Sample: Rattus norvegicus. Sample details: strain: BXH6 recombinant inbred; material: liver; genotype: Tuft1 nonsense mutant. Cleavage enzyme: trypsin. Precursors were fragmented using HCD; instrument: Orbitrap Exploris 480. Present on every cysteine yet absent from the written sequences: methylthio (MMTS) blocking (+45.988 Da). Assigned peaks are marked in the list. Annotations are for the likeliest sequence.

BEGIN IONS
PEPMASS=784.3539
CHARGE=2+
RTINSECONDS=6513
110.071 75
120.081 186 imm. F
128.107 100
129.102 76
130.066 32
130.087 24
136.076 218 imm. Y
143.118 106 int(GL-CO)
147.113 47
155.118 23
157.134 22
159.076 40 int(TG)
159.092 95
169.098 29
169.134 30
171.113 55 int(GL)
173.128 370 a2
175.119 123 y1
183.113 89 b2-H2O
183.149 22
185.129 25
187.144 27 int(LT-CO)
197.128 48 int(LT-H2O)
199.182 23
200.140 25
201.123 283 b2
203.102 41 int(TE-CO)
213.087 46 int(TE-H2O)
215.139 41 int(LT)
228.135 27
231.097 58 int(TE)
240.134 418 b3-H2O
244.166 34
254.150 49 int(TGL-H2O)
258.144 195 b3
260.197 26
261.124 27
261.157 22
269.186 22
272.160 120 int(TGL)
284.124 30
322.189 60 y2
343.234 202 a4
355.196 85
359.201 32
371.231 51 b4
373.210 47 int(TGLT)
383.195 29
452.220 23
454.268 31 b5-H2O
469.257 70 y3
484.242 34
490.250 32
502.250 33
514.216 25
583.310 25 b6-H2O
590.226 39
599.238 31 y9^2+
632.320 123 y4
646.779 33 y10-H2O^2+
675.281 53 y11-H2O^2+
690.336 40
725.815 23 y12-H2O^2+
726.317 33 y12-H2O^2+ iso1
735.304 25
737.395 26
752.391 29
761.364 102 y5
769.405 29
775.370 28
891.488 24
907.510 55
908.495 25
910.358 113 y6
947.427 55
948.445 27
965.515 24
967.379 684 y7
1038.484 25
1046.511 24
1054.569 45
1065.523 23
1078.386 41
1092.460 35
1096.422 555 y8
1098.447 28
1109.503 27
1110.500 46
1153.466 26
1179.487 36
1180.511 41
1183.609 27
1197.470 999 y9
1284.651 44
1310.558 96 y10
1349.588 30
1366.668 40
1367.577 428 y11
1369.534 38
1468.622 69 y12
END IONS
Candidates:
- VTGLTEGCEYFFR (confidence 99%)
Modifications: only the fixed ones
Chemical formula: C70H102N16O21S2
Mass error: +5.5 ppm
Share of listed intensity explained: 75%
Cleavages seen: 12 of 12
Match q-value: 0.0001
Protein: Titin (Ttn, A0A8I5ZUN3)
Order not fixed by the main ion series: none